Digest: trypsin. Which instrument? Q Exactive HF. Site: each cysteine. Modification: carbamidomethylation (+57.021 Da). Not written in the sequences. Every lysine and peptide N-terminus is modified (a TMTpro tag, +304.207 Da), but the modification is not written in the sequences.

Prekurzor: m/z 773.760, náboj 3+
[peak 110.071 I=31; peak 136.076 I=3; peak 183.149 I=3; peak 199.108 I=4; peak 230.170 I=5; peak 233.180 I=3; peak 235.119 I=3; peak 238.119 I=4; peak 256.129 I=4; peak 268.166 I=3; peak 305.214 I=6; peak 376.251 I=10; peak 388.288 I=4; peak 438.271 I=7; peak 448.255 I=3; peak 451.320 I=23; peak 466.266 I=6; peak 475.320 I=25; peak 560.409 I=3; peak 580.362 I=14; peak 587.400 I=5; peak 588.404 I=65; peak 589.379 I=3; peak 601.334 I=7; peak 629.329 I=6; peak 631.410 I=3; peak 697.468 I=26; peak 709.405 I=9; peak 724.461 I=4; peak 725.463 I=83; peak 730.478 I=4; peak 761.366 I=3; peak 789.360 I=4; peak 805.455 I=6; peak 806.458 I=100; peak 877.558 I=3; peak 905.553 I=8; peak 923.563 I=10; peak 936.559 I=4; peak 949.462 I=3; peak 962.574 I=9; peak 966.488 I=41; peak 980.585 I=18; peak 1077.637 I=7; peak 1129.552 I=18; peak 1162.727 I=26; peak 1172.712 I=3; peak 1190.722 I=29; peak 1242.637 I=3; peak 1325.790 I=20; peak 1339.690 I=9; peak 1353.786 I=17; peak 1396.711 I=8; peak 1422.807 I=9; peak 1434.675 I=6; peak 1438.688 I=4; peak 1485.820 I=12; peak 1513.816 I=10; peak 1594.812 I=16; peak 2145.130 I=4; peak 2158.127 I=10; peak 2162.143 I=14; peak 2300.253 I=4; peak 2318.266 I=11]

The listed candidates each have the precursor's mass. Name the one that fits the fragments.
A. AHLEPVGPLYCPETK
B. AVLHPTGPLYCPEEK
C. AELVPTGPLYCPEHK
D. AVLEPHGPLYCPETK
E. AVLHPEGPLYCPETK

B fits best. Matched b and y ion counts: 2 for A, 20 for B, 2 for C, 4 for D and 6 for E.

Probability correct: 99%
Interpreted peaks: {"110.071": "imm. H", "136.076": "imm. Y", "199.108": "int. PT", "235.119": "int. HP", "238.119": "int. PTG-H2O", "256.129": "int. PTG", "268.166": "int. GPL", "305.214": "whole tag", "376.251": "b1", "451.320": "y1", "466.266": "int. PTGPL", "475.320": "b2", "560.409": "a3", "580.362": "y2", "588.404": "b3", "629.329": "int. PTGPLY", "697.468": "a4", "709.405": "y3", "725.463": "b4", "806.458": "y4", "905.553": "b6-H2O", "923.563": "b6", "949.462": "y5-NH3", "962.574": "b7-H2O", "966.488": "y5", "980.585": "b7", "1077.637": "b8", "1129.552": "y6", "1162.727": "a9", "1172.712": "b9-H2O", "1190.722": "b9", "1242.637": "y7", "1325.790": "a10", "1339.690": "y8", "1353.786": "b10", "1396.711": "y9", "1485.820": "a11", "1513.816": "b11", "1594.812": "y11"}